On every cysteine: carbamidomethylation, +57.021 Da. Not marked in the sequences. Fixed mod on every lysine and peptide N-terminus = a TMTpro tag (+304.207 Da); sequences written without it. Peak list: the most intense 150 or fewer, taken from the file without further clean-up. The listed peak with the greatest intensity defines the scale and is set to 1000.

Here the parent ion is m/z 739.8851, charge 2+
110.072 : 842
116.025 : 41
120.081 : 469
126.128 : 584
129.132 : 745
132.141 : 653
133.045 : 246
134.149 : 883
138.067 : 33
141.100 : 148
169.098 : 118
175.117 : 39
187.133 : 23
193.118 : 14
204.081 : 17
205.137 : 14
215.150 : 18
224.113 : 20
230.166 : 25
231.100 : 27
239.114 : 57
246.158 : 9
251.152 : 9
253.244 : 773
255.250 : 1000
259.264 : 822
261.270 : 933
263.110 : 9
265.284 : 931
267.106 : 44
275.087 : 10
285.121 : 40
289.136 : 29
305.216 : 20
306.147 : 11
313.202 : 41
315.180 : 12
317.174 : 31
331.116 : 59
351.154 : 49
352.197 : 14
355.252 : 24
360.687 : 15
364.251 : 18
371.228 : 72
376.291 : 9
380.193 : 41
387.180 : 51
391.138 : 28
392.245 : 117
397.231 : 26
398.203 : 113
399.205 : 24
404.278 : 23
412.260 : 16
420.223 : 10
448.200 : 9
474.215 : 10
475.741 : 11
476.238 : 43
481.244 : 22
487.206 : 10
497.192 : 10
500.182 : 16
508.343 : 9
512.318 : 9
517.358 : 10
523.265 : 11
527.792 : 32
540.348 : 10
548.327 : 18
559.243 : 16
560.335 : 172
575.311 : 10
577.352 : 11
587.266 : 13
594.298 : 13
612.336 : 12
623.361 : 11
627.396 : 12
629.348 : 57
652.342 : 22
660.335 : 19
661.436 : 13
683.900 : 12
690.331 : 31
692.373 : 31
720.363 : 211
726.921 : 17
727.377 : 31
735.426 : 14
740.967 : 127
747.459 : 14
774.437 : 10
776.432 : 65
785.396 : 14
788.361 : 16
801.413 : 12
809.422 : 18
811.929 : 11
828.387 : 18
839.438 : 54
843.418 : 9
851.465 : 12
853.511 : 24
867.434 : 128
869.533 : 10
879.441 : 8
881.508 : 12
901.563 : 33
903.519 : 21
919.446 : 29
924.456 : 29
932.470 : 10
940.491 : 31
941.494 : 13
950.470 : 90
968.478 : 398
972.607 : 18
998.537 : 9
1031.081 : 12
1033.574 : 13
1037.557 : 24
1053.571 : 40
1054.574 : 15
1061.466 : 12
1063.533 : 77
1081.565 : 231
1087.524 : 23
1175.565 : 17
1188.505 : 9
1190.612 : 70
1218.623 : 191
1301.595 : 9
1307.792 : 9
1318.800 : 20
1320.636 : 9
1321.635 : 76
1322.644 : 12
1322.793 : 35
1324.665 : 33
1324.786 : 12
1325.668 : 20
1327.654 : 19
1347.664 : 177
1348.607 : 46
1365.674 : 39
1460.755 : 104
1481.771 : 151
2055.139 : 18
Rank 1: SPACFTLHEL 99%
Chemical formula: C60[13C]7H104N14[15N]2O19S
Backbone bonds with an ion: 8 of 9
Residues whose order the peaks leave open: P2-A3
Fragment annotation: 134.15 reporter ion, 110.07 immonium H, 129.13 reporter ion, 132.14 reporter ion, 126.13 reporter ion, 120.08 immonium F, 968.48 b6+, 1081.57 b7+, 720.36 b4+, 1218.62 b8+, 1347.66 b9+, 560.34 b3+, 867.43 b5+, 392.25 b1+, 398.20 y3+, 950.47 b6-H2O+, 839.44 a5+, 380.19 y3-H2O+, 1053.57 a7+, 690.33 int(PACFTL), 692.37 a4+, 940.49 a6+, 399.21 y3+ isotope, 1087.52 y9+, 305.22 tag ion, 364.25 a1+, 1054.57 a7+ isotope, 352.20 int(TLH), 941.49 a6+ isotope, 612.34 y5+

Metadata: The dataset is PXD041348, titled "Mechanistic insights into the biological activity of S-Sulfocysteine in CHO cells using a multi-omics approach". The sample comes from Cricetulus griseus. Sample details: run type: fraction series; strain: CHO-K1 GS; material: cells; extract: tryptic peptides, high pH reversed-phase fraction; fraction: fraction 3. Protein digestion was performed with trypsin. Tandem mass spectra were obtained on timsTOF Pro.